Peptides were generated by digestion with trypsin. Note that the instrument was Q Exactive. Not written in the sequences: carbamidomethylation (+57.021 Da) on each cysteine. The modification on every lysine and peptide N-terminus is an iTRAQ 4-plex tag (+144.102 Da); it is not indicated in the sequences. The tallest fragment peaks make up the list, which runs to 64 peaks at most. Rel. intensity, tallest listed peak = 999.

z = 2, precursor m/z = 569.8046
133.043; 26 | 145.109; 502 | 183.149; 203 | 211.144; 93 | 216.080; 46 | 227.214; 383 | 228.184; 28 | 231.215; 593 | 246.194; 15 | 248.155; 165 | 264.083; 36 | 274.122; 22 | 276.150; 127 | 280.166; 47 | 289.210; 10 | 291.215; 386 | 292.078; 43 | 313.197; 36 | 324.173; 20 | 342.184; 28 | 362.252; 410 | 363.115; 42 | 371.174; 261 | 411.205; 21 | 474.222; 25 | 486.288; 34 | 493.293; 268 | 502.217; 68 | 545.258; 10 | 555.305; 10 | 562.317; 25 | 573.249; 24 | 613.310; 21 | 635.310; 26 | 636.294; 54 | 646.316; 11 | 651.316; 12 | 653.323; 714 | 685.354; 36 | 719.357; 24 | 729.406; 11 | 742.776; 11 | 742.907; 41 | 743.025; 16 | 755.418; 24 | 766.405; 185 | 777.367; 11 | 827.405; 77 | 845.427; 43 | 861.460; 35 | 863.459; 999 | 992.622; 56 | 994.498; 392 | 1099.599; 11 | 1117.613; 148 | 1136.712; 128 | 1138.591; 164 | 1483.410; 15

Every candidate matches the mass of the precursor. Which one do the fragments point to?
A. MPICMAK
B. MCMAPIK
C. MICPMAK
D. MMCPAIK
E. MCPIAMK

Answer: A

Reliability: 99%
Fragment annotation: 133.043 imm C(cam) | 145.109 intact tag | 183.149 int PI-CO | 211.144 int PI | 248.155 a1 | 264.083 int CM-CO | 274.122 int IC | 276.150 b1 | 291.215 y1 | 292.078 int CM | 362.252 y2 | 363.115 int CMA | 371.174 int PIC | 486.288 b3 | 493.293 y3 | 502.217 int PICM | 573.249 int PICMA | 635.310 y4-H2O | 636.294 y4-NH3 | 646.316 b4 | 653.323 y4 | 766.405 y5 | 863.459 y6